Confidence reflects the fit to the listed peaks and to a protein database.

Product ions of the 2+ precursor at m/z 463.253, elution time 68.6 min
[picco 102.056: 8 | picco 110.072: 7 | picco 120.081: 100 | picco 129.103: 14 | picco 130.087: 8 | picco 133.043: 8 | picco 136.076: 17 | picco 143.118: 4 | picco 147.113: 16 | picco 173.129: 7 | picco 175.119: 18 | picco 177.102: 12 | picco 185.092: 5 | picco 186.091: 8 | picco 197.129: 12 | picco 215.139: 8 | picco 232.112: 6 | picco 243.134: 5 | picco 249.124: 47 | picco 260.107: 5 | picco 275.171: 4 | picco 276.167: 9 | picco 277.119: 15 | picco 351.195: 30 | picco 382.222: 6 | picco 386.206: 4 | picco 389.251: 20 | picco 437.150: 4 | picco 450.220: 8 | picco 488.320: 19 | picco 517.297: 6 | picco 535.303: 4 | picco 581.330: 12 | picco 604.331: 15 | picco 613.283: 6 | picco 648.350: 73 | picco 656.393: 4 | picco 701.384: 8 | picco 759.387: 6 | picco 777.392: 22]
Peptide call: GSSITFSVK
Confidence in the match: 90%
Modifications: none
Theoretical neutral mass: 924.4916 Da
Protein match: Obscurin (OBSCN, Q5VST9)
Taxon: Homo sapiens
Measured neutral mass: 924.491 Da
Fragment matches:
imm(F): 120.081
y1-18: 129.103
y1-17: 130.087
y1: 147.113
y7-18(2+): 382.222
y5: 581.330
Probably co-isolated: FEC[Carbamidomethyl]VLTR (2+), giving y1 175.119, y2 276.167, b2 277.119, y3 389.251, b3 437.150, y4 488.320, y5 648.350, y6 777.392

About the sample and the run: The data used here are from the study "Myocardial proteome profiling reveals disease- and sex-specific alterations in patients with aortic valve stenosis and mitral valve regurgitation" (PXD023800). The origin of the sample is Homo sapiens. Sample conditions: run type: pooled QC; method: Q Exactive HF-X, label-free data-dependent acquisition, unfractionated. The digest was prepared with trypsin. Fragmentation technique: HCD.